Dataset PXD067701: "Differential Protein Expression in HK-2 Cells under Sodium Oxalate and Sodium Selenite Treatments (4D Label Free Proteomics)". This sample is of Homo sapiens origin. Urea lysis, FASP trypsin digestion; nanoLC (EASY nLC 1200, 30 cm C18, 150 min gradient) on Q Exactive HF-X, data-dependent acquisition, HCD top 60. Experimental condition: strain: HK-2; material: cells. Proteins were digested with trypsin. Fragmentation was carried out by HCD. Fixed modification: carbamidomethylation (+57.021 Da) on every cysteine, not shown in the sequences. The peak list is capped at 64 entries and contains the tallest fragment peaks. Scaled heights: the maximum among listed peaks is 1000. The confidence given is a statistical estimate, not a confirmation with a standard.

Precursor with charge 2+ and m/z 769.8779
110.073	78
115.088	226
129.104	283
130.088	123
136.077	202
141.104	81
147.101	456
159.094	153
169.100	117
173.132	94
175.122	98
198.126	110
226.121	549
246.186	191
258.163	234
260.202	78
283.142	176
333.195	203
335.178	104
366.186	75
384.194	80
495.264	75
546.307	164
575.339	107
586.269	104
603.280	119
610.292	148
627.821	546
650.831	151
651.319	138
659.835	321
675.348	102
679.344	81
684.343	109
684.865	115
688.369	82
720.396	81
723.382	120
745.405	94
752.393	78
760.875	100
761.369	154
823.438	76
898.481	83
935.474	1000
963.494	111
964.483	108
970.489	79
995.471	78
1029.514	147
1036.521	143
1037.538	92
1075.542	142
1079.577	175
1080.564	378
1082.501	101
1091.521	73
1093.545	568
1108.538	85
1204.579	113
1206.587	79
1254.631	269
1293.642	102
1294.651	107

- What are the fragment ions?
  333.195 (y2 +WK), 546.307 (y5 +GGV), 675.348 (y6 +E), 935.474 (y8 +PY), 1036.521 (y9 +T), 1093.545 (y10 +G), 659.835 (y12(2+) +PQ), 129.104 (y1-H2O), 130.088 (y1-NH3), 1075.542 (y10-H2O), 1204.579 (y11-NH3), 650.831 (y12-H2O(2+)), 651.319 (y12-NH3(2+)), 679.344 (y13-H2O(2+)), 586.269 (b6-H2O), 760.875 (prec-H2O(2+)), 761.369 (prec-NH3(2+)), 283.142 (internal GPQ), 384.194 (internal PQGT), 603.280 (internal PYEGGV), 136.077 (imm(Y)), 159.094 (imm(W))

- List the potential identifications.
  YGPQGTPYEGGVWK
Conf.: 0.99

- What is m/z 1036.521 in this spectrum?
  Peak at m/z 1036.521, assigned y9: the last 9 residues (TPYEGGVWK), charge 1+.